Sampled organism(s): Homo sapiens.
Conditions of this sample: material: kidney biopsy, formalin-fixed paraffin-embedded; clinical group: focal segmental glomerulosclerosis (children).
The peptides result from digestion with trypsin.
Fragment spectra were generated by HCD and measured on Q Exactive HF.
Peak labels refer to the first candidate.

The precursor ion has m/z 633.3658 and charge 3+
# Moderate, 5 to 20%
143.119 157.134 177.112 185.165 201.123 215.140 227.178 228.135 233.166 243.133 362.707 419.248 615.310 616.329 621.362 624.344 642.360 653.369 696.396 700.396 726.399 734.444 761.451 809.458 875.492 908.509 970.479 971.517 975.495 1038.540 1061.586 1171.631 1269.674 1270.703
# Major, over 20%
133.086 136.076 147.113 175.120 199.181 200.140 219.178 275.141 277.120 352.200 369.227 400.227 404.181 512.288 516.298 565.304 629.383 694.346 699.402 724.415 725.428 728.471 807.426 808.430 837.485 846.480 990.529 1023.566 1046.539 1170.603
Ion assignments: y1 +R 175.120; y3 +PP 369.227; y4 +F 516.298; y5 +I 629.383; y8 +DFV 990.529; y9 +A 1061.586; b3 +(cam)-SVR 400.227; b6 +PGV 653.369; b7 +A 724.415; b7++ 362.707; b8 +I 837.485; b8++ 419.248; b10 +AD 1023.566; b10++ 512.288; y3-NH3 352.200; int. GVA 228.135
Proposed peptides:
#1 (cam)-SVRPGVAIADFVIFPPR, tentative
Neutral mass: 1897.076 Da